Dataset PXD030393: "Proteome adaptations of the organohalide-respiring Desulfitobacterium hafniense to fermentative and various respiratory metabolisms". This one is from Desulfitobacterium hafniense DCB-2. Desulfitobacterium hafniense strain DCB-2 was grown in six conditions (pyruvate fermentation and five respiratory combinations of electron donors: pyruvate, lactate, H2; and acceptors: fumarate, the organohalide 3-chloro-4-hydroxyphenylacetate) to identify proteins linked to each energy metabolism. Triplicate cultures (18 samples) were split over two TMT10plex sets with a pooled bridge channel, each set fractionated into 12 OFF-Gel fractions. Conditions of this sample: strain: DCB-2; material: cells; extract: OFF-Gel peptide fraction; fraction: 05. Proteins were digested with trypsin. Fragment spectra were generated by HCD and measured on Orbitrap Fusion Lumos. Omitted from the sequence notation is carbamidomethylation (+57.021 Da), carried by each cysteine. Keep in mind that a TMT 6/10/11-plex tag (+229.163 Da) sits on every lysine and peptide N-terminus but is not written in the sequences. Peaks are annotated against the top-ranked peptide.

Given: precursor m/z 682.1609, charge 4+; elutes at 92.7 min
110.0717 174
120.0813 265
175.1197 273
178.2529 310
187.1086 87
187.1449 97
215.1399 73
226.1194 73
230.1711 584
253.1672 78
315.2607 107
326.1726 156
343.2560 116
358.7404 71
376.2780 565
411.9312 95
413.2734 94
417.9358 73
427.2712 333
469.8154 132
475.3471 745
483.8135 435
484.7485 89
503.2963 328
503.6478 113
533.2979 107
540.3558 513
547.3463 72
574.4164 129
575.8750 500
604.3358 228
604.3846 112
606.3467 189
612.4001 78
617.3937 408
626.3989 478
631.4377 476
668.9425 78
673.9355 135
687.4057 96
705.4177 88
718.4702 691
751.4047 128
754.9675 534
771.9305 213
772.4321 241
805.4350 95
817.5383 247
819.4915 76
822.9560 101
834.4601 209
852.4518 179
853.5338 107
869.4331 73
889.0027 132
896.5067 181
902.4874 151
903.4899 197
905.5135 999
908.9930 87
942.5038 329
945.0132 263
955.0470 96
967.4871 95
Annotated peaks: none made
Best match: unidentified
Observed mass: 2724.614 Da